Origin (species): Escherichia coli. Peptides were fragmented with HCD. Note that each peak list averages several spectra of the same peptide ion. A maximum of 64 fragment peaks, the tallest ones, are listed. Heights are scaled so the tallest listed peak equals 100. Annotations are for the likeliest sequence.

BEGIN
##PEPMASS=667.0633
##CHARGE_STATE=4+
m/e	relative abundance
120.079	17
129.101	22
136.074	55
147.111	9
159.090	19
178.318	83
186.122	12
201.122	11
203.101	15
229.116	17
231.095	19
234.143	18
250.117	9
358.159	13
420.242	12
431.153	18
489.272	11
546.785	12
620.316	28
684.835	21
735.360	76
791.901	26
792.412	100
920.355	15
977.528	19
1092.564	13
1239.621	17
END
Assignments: 147.111 -> y1 +K, 234.143 -> y2 +S, 420.242 -> y4 +SV, 792.412 -> y7 +PFQ, 977.528 -> y9 +GK, 489.272 -> y9²⁺, 1092.564 -> y10 +D, 546.785 -> y10²⁺, 1239.621 -> y11 +F, 620.316 -> y11²⁺, 684.835 -> y12²⁺ +E, 735.360 -> y13²⁺ +T, 791.901 -> y14²⁺ +L, 229.116 -> b2 +ID, 358.159 -> b3 +E, 920.355 -> b7, 129.101 -> y1-H2O, 201.122 -> a2, 186.122 -> GK internal, 203.101 -> TE-CO internal, 231.095 -> TE internal, 431.153 -> DEW internal, 120.079 -> imm F, 136.074 -> imm Y, 159.090 -> imm W
Possible peptides:
1. IDEWMMNYLTEFDGKPFQSVSK - 0.99
Modified residues: none; Molecular formula: C121H177N27O37S2; Calculated monoisotopic mass: 2664.2240 Da; Bonds covered: 13 of 21; From protein: Chaperone protein HtpG (htpG, P0A6Z3); Species: Escherichia coli; Stretches of unproven order: I1-D2, W4-N7, G14-K15, P16-Q18, S19-V20